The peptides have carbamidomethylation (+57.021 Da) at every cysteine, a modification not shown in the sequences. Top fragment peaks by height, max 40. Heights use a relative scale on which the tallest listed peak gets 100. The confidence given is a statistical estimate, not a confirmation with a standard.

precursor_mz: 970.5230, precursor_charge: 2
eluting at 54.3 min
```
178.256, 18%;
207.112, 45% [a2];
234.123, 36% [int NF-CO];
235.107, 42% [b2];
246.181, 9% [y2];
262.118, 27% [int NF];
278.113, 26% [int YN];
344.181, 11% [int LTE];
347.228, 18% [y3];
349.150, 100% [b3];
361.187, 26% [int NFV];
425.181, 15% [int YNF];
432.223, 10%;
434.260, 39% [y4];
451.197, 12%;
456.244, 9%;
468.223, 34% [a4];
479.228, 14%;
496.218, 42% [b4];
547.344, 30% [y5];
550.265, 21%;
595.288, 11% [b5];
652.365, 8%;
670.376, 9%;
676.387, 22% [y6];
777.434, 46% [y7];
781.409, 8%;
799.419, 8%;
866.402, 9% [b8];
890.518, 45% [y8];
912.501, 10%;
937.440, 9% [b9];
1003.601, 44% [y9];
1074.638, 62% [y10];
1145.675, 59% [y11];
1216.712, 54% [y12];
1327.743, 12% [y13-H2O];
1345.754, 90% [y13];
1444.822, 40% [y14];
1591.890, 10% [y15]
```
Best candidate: AYNFVEAAALLTELSTVK (99%)
Modifications: none | Molecular formula: C89H142N20O28 | Error: +0.6 ppm | Intensity explained: 89% | Neutral mass: 1939.031 Da | Residues the ladder does not order: A1-Y2, V17-K18

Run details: The digesting enzyme was trypsin. Note that the data were acquired on Orbitrap Fusion Lumos with HCD fragmentation.